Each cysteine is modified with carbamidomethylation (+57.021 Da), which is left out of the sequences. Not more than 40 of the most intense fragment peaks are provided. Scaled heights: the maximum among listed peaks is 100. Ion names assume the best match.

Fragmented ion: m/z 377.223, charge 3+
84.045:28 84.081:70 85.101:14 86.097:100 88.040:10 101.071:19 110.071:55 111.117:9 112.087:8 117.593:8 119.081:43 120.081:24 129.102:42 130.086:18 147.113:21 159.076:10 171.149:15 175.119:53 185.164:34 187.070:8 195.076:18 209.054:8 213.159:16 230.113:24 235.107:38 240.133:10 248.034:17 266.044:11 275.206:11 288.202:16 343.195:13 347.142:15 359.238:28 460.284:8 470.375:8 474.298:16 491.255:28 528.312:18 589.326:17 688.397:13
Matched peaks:
| m/z | ion |
|---|---|
| 84.045 | imm(Q-NH3) |
| 84.081 | imm(K-NH3) |
| 86.097 | imm(L/I) |
| 88.040 | imm(D) |
| 101.071 | imm(Q) |
| 129.102 | y1-H2O |
| 130.086 | y1-NH3 |
| 147.113 | y1 |
| 230.113 | b2 |
| 275.206 | y2 |
| 343.195 | b3 |
| 474.298 | y4 |
| 589.326 | y5 |
| 688.397 | y6 |
Sequences that fit: {"TQIVVDAQKK": "confident"}
Mods: none | Formula: C49H88N14O16 | Calculated monoisotopic mass: 1128.6503 Da | Matched intensity: 44% | Bonds covered: 7 of 9 | Source protein: Uncharacterized protein (NITMOv2_3625, A0A0K2GHC7) | Position in protein: 217-226 | Protein's organism: Nitrospira moscoviensis | Residues whose order the peaks leave open: T1-Q2, A7-Q8

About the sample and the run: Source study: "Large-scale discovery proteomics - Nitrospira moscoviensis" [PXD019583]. Organism: Nitrospira moscoviensis. Sample details: run type: fraction series; strain: M-1; genome: NZ_CP011801.1; material: cells; medium: NOB mineral salts medium with nitrite; setting: membrane bioreactor, steady state; extract: soluble protein fraction, high pH reversed-phase fractionated; fraction: high pH fraction 8. Protease for the digest: trypsin. The instrument in this experiment was Q Exactive.